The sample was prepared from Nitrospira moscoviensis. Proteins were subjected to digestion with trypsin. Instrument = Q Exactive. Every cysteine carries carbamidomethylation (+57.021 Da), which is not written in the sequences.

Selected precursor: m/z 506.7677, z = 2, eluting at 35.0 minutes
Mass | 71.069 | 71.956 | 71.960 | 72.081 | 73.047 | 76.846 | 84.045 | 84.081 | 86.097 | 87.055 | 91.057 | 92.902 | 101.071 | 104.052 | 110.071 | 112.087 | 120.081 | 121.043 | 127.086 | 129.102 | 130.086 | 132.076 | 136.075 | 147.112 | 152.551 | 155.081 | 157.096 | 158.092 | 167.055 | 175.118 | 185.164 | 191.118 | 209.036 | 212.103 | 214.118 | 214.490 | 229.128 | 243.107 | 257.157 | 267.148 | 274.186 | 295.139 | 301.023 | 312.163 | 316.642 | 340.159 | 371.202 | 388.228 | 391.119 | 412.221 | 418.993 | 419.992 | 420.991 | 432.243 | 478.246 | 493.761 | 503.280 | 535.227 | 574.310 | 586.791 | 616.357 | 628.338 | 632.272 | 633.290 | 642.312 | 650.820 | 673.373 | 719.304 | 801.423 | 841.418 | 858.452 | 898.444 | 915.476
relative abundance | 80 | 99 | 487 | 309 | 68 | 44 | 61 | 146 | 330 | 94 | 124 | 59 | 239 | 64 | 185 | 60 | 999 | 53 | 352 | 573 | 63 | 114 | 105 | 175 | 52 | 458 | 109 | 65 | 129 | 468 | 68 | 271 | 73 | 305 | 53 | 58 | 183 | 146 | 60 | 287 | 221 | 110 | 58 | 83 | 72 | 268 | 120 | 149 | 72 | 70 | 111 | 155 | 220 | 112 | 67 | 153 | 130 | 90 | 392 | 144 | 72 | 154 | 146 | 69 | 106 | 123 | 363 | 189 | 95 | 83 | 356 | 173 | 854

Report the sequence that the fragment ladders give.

The precursor has m/z 506.7677 and charge 2+, which gives a neutral mass of 1011.521 Da.

y series, read from the C-terminus, starting from water plus a proton (19.018):
y1 175.118: +156.100 = R
y2 274.186: +99.068 = V
y3 388.228: +114.042 = N
y4 574.310: +186.082 = W
y5 673.373: +99.063 = V
y6 801.423: +128.050 = Q
y7 858.452: +57.029 = G
y8 915.476: +57.024 = G
Beyond the last y ion, up to the whole peptide (MH+): 97.05 = P

Here is the b series, read from the N-terminus and starting from a proton (1.007):
b2 155.081: +154.074 = a gap consistent with G + P
b3 212.103: +57.022 = G
b4 340.159: +128.056 = Q

PGGQVWNVR matches; calculated mass 1011.525 Da.

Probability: 0.99
Peak labels:
V immonium 72.081
Q-NH3 immonium 84.045
N immonium 87.055
Q immonium 101.071
R-NH3 immonium 112.087
a2 127.086
b2 155.081
y1-NH3 158.092
y1 175.118
b3 212.103
internal GGQ 243.107
y2-NH3 257.157
y2 274.186
a4 312.163
b4 340.159
y3-NH3 371.202
y3 388.228
y4 574.310
y5 673.373
y6 801.423
y7-NH3 841.418
y7 858.452
y8-NH3 898.444
y8 915.476